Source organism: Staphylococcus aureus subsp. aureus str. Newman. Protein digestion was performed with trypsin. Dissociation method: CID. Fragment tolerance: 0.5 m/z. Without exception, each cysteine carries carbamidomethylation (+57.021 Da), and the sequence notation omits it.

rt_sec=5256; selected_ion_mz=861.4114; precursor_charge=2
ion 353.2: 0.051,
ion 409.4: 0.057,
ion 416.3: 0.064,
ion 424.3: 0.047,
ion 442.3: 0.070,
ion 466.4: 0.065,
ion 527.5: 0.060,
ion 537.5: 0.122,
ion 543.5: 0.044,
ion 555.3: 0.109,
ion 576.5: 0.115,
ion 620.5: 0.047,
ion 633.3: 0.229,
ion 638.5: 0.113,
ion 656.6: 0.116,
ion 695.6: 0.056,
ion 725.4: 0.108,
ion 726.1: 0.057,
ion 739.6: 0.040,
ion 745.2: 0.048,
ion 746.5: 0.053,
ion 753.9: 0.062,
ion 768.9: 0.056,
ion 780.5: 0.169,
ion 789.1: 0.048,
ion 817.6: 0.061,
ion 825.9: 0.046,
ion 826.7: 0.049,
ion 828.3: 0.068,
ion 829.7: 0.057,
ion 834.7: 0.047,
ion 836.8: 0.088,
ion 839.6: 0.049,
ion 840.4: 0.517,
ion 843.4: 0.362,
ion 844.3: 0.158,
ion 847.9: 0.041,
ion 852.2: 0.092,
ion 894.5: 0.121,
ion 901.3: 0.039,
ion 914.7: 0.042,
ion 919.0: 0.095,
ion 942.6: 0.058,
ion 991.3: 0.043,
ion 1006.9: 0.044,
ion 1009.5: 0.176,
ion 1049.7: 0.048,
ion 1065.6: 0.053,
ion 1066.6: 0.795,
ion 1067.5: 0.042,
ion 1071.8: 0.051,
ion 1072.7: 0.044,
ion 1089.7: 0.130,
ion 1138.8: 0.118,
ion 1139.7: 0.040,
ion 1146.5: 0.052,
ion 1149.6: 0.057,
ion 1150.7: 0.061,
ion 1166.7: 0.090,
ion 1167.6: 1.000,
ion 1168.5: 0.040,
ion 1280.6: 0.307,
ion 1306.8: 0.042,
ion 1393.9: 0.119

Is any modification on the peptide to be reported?
Yes. To report: a heavy SILAC label on R17.

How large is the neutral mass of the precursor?
With 1.00728 as the proton mass, (m/z − 1.00728) × 2 = 1720.808 Da.

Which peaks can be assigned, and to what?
{"416.3": "y4", "576.5": "y5", "633.3": "y6", "780.5": "y7", "894.5": "y8", "1009.5": "y9", "1066.6": "y10", "1167.6": "y11", "1280.6": "y12", "1393.9": "y13", "753.9": "y14 2+", "442.3": "b5", "555.3": "b6", "656.6": "b7", "942.6": "b10", "1089.7": "b11", "1306.8": "b13", "1149.6": "y11-H2O", "1150.7": "y11-NH3", "424.3": "b5-H2O", "537.5": "b6-H2O", "638.5": "b7-H2O", "695.6": "b8-H2O", "1071.8": "b11-H2O", "527.5": "a6", "914.7": "a10", "1067.5": "y10 isotope", "1168.5": "y11 isotope"}

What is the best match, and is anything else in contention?
GASILITGDNFGCGSSR(+10.01) [very strong]

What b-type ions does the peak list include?
b5, b6, b7, b10, b11 and b13.

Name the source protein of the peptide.
3-isopropylmalate dehydratase small subunit (leuD, A6QIQ6), residues 70 to 86.

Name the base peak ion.
m/z 1167.6 is assigned as y11, that is, the last 11 residues (TGDNFGCGSSR), charge 1+.

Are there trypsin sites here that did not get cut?
No missed sites.